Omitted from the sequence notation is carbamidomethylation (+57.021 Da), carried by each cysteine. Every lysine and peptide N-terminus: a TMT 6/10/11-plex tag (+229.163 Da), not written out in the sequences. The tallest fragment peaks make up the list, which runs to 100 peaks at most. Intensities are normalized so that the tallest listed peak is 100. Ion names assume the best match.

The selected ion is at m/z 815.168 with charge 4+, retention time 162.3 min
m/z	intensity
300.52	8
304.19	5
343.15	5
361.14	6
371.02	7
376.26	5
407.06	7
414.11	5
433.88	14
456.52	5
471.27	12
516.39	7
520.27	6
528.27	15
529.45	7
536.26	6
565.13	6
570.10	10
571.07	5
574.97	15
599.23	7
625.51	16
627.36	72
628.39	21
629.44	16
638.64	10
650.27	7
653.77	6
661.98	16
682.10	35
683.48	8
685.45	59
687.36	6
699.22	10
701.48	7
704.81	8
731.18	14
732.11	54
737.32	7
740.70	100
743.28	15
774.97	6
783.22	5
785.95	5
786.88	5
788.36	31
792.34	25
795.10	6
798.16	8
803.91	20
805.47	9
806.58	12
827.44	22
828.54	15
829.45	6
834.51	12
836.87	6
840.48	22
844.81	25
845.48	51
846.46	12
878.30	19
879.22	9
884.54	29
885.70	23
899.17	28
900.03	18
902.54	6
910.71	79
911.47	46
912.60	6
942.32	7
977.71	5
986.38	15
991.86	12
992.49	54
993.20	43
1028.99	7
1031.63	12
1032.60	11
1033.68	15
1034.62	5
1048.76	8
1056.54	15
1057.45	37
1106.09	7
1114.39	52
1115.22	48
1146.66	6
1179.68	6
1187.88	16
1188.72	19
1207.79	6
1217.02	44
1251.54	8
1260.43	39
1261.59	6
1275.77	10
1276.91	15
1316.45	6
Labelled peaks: y2+ at 304.19, b1+ at 343.15, b2+ at 471.27, b3+ at 528.27, b3+ isotope at 529.45, y4+ at 570.10, y9++ at 574.97, y10++ at 625.51, b4+ at 627.36, b4+ isotope at 628.39, y16+++ at 661.98, y11++ at 682.10, y5+ at 683.48, b5+ at 740.70, y18+++ at 743.28, y13++ at 788.36, y19+++ at 792.34, b6+ at 827.44, b6+ isotope at 828.54, y14++ at 844.81, b7+ at 884.54, b14++ at 899.17, y15++ at 910.71, y16++ at 992.49, b8+ at 1031.63, y17++ at 1056.54, y18++ at 1114.39, b9+ at 1146.66, y19++ at 1187.88, b10+ at 1275.77
Suggested sequence: IQGVLSGFDEYMNLVLTHAQEIHEER (prob. 0.99)
PTMs: only the fixed ones
Explained intensity: 44%
Backbone bonds with an ion: 20 of 25
Protein match: Small nuclear ribonucleoprotein E (PAPYR_3546, A0ABQ8US44)
Precursor neutral mass: 3256.643 Da
Residues the ladder does not order: H18-E21, H23-E24, E25-R26

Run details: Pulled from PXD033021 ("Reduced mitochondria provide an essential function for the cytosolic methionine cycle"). Material from Paratrimastix pyriformis was analysed. Recorded for this sample: material: cells; tmt channels: differential centrifugation subcellular fractions (LOPIT). The digest was prepared with trypsin. Mass spectrometer: Orbitrap Fusion. Fragmentation method: CID. Expect fragment mass errors of up to 0.5 m/z.